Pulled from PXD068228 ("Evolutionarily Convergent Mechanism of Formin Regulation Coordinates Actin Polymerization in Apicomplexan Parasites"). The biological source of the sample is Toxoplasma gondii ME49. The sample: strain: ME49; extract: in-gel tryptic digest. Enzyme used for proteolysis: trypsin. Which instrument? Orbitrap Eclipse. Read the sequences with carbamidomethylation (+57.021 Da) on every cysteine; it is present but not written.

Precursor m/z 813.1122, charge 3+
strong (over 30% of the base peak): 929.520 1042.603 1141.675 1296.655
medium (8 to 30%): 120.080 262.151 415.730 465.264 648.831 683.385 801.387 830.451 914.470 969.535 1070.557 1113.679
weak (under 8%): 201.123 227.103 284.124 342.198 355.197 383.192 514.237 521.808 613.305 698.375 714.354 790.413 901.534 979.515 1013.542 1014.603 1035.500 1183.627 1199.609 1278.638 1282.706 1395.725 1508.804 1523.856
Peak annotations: 262.151 [y2] | 514.237 [y4] | 613.305 [y5] | 714.354 [y6] | 801.387 [y7] | 914.470 [y8] | 1013.542 [y9] | 1070.557 [y10] | 1199.609 [y11] | 1296.655 [y12] | 648.831 [y12(2+)] | 1395.725 [y13] | 1508.804 [y14] | 683.385 [b6] | 342.198 [b6(2+)] | 830.451 [b7] | 415.730 [b7(2+)] | 929.520 [b8] | 465.264 [b8(2+)] | 1042.603 [b9] | 521.808 [b9(2+)] | 1141.675 [b10] | 1523.856 [b14] | 1278.638 [y12-H2O] | 120.080 [b2-NH3(2+)] | 1014.603 [a9] | 1113.679 [a10] | 201.123 [int. LS] | 227.103 [int. PE] | 284.124 [int. PEG] | 383.192 [int. VPEG]
Top hit: RVGEIQFVLVPEGVLSTVHDSR, probability 99%
PTMs: none
Cleavages seen: 14 of 21
Species: Toxoplasma gondii
Residues whose order the peaks leave open: R1-Q6, H19-D20, S21-R22